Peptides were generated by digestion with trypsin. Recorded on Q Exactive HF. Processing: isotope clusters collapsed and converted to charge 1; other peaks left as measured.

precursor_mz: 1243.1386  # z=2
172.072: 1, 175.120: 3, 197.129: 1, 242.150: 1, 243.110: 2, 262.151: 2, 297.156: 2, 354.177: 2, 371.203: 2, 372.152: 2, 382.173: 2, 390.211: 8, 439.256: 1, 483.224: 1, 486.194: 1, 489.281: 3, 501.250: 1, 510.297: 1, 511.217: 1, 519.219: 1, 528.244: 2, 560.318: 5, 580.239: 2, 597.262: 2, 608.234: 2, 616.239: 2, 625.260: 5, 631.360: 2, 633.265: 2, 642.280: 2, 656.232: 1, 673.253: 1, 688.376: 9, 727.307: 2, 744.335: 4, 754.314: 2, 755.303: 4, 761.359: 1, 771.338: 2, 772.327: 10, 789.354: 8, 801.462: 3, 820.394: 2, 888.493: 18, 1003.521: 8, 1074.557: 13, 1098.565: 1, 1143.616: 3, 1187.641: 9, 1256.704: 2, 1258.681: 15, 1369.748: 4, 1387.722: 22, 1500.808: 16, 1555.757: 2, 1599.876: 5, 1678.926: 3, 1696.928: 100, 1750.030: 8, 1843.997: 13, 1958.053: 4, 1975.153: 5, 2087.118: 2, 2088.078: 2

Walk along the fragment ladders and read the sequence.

A precursor at m/z 1243.1386 with charge 2+ means a neutral mass of 2484.263 Da.

y series, read from the C-terminus, starting from water plus a proton (19.018):
y1 175.120: +156.102 = R
y2 262.151: +87.031 = S
y? 390.211: +128.060 = a gap consistent with Q, or A + G
y? 489.281: +99.070 = V
y? 560.318: +71.037 = A
y? 631.360: +71.042 = A
y? 688.376: +57.016 = G
y? 801.462: +113.086 = L/I
y? 888.493: +87.031 = S
y? 1003.521: +115.028 = D
y? 1074.557: +71.036 = A
y? 1187.641: +113.084 = L/I
y? 1258.681: +71.040 = A
y? 1387.722: +129.041 = E
y? 1500.808: +113.086 = L/I
y? 1599.876: +99.068 = V
y? 1696.928: +97.052 = P
y? 1843.997: +147.069 = F
y? 1958.053: +114.056 = N
Subtract the last y ion from the whole peptide (MH+): 527.22 = an unresolved gap

Here is the b series, read from the N-terminus and starting from a proton (1.007):
b? 528.244: +527.237 = an unresolved gap
b? 642.280: +114.036 = N
b? 789.354: +147.074 = F
b? 1098.565: +309.211 = an unresolved gap

So far the sequence reads [527.237]NFPVLEALADSLGAAV[128.060]SR, with masses in place of the unread parts. I and L are not distinguished.

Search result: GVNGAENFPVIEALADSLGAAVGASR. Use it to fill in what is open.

Gap 527.237 -> GVNGAE (527.234)
Gap 128.060 -> GA (128.059)
Total: 2484.261 Da calculated, 2484.263 Da from the precursor.

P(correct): 99%
Fragment annotation:
172.072 int. NG
175.120 y1+
197.129 int. PV
242.150 int. LGA
243.110 int. NGA
262.151 y2+
372.152 int. NGAE
382.173 b5-NH3+
390.211 y4+
439.256 int. PVIE
489.281 y5+
510.297 int. PVIEA
511.217 b6-NH3+
528.244 b6+
560.318 y6+
625.260 b7-NH3+
631.360 y7+
642.280 b7+
688.376 y8+
761.359 a8+
771.338 b8-H2O+
772.327 b8-NH3+
789.354 b8+
801.462 y9+
888.493 y10+
1003.521 y11+
1074.557 y12+
1098.565 b11+
1187.641 y13+
1258.681 y14+
1387.722 y15+
1500.808 y16+
1599.876 y17+
1678.926 y18-H2O+
1696.928 y18+
1843.997 y19+
1958.053 y20+